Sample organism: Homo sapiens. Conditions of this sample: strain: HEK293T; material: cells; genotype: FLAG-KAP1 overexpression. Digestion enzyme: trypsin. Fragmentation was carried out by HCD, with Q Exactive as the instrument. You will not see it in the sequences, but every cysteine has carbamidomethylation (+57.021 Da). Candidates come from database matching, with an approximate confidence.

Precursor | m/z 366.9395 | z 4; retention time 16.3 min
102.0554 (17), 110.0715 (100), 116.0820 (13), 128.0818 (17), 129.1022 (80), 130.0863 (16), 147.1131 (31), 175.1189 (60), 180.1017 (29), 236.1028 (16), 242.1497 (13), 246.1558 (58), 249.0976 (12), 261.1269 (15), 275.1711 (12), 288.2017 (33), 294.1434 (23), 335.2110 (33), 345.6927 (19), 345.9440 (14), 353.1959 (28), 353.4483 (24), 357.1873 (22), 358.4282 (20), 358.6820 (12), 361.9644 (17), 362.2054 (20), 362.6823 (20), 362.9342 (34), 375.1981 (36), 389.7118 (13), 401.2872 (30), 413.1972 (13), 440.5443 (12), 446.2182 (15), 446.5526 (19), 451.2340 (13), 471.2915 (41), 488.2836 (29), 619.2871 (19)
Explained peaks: 110.07 -> immonium H | 129.10 -> y1-H2O | 130.09 -> y1-NH3 | 147.11 -> y1 | 275.17 -> y2 | 362.21 -> y3 | 362.68 -> parent-NH3^4+ | 362.93 -> parent-NH3^4+ iso1 | 413.20 -> y10^3+ | 446.22 -> y11^3+ | 446.55 -> y11^3+ iso1 | 619.29 -> y10^2+
Putative peptide: KVDNHLQMHSQK [good]
Modifications: none; Monoisotopic mass: 1463.7303 Da; Precursor mass error: -1.0 ppm; Explained intensity: 36%; Backbone bonds with an ion: 5 of 11; Protein's organism: Homo sapiens; Neutral mass: 1463.729 Da